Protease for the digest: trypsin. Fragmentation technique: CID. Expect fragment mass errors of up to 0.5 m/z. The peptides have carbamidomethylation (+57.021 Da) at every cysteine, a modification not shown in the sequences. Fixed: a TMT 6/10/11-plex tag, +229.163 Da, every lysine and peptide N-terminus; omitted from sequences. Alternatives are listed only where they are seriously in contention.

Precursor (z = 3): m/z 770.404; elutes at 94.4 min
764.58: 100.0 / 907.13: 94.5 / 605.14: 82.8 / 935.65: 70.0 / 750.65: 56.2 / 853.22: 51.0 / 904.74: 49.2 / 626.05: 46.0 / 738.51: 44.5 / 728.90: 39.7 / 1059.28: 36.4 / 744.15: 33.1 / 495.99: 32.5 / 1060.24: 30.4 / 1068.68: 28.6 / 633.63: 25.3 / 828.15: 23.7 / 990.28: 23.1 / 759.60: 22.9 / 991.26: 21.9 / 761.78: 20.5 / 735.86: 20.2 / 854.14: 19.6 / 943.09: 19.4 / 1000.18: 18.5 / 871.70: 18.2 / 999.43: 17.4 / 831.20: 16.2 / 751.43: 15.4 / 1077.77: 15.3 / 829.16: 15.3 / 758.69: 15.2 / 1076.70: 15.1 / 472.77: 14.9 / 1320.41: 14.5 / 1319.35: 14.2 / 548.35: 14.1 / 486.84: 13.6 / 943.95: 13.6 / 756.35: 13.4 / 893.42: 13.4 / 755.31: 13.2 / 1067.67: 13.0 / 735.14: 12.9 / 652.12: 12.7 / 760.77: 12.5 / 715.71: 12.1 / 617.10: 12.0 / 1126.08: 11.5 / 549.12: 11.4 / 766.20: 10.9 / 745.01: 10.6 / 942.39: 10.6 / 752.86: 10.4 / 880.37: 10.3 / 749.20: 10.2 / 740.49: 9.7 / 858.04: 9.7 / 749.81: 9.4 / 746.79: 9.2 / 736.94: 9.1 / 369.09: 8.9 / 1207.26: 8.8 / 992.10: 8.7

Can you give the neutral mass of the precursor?
The expression (m/z − 1.00728) × 3 evaluates to 2308.190 Da.

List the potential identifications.
ECLQALDFLHSNQVIHR
Confidence: 99%

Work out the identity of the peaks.
652.12 y5; 766.20 y6; 853.22 y7; 990.28 y8; 495.99 y8²⁺; 626.05 y10²⁺; 831.20 b5; 1059.28 b7; 1319.35 b9; 728.90 b10²⁺; 893.42 b13²⁺; 943.09 b14²⁺; 999.43 b15²⁺; 749.20 y6-NH3; 764.58 p-H2O³⁺; 854.14 y7+i; 1060.24 b7+i; 1320.41 b9+i

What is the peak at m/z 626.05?
The annotation at m/z 626.05 is y10²⁺, which stands for the last 10 residues (FLHSNQVIHR), charge 2+.

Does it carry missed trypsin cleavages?
No site was missed.